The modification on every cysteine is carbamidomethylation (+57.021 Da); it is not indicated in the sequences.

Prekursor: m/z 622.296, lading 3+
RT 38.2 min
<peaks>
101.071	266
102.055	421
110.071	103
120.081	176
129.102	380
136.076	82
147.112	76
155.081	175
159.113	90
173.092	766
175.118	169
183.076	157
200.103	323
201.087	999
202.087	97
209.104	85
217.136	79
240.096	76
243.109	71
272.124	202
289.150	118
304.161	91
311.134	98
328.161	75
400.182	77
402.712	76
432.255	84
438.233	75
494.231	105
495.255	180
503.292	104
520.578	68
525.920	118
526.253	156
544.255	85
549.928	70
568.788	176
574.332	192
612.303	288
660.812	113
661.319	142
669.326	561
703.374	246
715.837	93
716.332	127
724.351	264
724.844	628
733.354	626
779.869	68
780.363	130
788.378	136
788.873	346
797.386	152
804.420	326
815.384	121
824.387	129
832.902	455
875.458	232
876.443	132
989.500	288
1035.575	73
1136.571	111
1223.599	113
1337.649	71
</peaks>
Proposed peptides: {"AEAQQNSFNATEAAKER": 0.99}
Modifications: none; Calculated monoisotopic mass: 1863.8711 Da; Precursor neutral mass: 1863.866 Da; Order not fixed by the main ion series: A1-E2
Peak labels: 201.09: b2, 173.09: a2, 724.84: y13-NH3²⁺, 733.35: y13²⁺, 669.33: y12²⁺, 832.90: y15²⁺, 102.06: imm. E, 788.87: y14-NH3²⁺, 804.42: y7, 200.10: internal AQ, 612.30: y11²⁺, 989.50: y9, 101.07: imm. Q, 724.35: y13-H2O²⁺, 703.37: y6, 875.46: y8, 272.12: b3, 574.33: y5, 495.26: y9²⁺, 120.08: imm. F, 568.79: y10²⁺, 175.12: y1, 183.08: b2-H2O, 797.39: y14²⁺, 661.32: y12-NH3²⁺+i, 788.38: y14-H2O²⁺, 824.39: y15-NH3²⁺, 660.81: y12-NH3²⁺, 1223.60: y11, 1136.57: y10, 503.29: y4, 202.09: b2+i, 304.16: y2, 432.26: y3, 400.18: b4, 402.71: y7²⁺, 328.16: internal AQQ, 438.23: y8²⁺, 243.11: internal QN, 1337.65: y12

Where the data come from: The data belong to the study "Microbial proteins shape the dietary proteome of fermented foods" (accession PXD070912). Experimental condition: material: tempeh; extract: SDS lysate, S-Trap tryptic peptides. Protein digestion was performed with trypsin. Acquisition: HCD on Orbitrap Exploris 480.